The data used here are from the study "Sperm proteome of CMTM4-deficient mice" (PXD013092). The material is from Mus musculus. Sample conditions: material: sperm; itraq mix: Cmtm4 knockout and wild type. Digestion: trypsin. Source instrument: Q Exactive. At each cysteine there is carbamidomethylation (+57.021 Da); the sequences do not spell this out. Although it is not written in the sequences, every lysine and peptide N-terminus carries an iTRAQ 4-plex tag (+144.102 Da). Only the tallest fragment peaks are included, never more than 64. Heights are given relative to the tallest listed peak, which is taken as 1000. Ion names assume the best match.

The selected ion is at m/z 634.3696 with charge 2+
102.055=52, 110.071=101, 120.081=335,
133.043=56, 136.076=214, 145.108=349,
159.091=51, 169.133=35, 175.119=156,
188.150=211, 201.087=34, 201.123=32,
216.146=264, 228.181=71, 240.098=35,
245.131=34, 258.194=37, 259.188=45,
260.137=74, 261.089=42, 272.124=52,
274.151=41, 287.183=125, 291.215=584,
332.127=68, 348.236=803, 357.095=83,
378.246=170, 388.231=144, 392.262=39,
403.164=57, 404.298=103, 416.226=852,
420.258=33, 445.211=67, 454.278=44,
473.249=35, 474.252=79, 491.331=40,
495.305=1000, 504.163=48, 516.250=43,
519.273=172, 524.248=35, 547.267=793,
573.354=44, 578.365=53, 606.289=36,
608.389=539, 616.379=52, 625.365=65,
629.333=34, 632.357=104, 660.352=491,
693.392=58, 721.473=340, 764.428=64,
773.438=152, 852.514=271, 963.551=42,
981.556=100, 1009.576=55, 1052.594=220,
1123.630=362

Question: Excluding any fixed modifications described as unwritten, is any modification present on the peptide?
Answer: Negative.

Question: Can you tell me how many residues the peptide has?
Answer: Peptide length = 9 residues.

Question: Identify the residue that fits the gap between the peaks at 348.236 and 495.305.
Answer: They sit 147.069 apart, and that matches phenylalanine (F) (residue mass 147.068).

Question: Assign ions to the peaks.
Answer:
| m/z | ion |
|---|---|
| 495.305 | y3 |
| 416.226 | b3 |
| 348.236 | y2 |
| 547.267 | b4 |
| 291.215 | y1 |
| 608.389 | y4 |
| 660.352 | b5 |
| 145.108 | tag ion |
| 721.473 | y5 |
| 120.081 | Imm-F |
| 852.514 | y6 |
| 216.146 | b1 |
| 1052.594 | y8 |
| 188.150 | a1 |
| 519.273 | a4 |
| 773.438 | b6 |
| 388.231 | a3 |
| 287.183 | b2 |
| 632.357 | a5 |
| 981.556 | y7 |
| 332.127 | internal AEM |
| 445.211 | internal AEML |
| 625.365 | precursor-H2O++ |
| 102.055 | Imm-E |
| 259.188 | a2 |
| 963.551 | y7-H2O |
| 261.089 | internal EM |
| 201.087 | internal AE |
| 245.131 | internal ML |

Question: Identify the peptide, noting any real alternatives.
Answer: AAEMLLFGK
Match confidence: confident

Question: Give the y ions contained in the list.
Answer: y1, y2, y3, y4, y5, y6, y7 and y8.

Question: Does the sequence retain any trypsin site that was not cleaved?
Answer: It has none.

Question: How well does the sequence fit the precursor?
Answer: Calculated m/z 634.3698 implies an error of -0.3 ppm.

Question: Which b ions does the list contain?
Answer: b1, b2, b3, b4, b5 and b6.